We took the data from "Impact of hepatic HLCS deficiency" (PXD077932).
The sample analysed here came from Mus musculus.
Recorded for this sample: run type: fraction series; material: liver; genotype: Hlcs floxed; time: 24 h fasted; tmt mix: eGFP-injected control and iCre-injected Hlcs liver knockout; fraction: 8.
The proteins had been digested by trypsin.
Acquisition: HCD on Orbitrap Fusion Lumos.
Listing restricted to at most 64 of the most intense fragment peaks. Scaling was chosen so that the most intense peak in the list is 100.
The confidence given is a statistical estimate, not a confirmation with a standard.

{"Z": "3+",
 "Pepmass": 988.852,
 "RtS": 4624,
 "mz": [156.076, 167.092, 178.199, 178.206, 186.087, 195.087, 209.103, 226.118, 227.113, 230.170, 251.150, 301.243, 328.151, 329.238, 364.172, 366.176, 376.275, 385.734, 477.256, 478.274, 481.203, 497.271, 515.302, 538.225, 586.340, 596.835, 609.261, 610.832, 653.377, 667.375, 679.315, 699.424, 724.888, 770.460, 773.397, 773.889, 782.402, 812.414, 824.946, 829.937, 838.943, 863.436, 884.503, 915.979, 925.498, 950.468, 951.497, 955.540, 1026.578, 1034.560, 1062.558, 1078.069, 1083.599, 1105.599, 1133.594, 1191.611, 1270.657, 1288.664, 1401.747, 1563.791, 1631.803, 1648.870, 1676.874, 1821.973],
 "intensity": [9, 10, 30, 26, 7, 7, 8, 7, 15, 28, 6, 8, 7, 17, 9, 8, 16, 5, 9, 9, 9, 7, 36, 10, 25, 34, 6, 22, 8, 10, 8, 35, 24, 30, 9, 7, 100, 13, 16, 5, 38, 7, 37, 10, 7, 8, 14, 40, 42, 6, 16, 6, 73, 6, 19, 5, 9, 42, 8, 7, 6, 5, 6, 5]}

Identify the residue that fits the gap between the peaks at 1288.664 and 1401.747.
A gap of 113.083 fits leucine or isoleucine (L/I), residue mass 113.084.

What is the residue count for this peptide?
It has 28 residues.

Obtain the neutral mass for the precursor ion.
It comes to 2963.534 Da, via (m/z − 1.00728) × 3.

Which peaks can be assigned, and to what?
156.076,y1
227.113,y2
364.172,y3
477.256,y4
679.315,y6
863.436,y8
950.468,y9
1191.611,y12
1288.664,y13
1401.747,y14
1631.803,y16
329.238,b1
515.302,b3
586.340,b4
699.424,b5
770.460,b6
884.503,b7
955.540,b8
1026.578,b9
1083.599,b10
610.832,b11²⁺
667.375,b12²⁺
724.888,b13²⁺
1563.791,b14
782.402,b14²⁺
1676.874,b15
838.943,b15²⁺
915.979,b17²⁺
951.497,b18²⁺
209.103,y2-H2O
1270.657,y13-H2O
773.397,b14-H2O²⁺
773.889,b14-NH3²⁺
829.937,b15-H2O²⁺
1078.069,b21-H2O²⁺
301.243,a1
167.092,internal GH-CO
186.087,internal AN
195.087,internal GH
226.118,internal PGA
251.150,internal HL
366.176,internal HLD
481.203,internal HLDD
497.271,internal PGALSA
230.170,intact tag

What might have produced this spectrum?
  [TMT6plex]-VADALANAAGHLDDLPGALSALSDLHAH (confidence 99%)

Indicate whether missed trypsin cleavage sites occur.
No site was missed.

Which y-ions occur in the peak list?
y1, y2, y3, y4, y6, y8, y9, y12, y13, y14 and y16.

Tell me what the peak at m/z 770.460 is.
What appears at m/z 770.460 is b6, namely the first 6 residues (VADALA), charge 1+.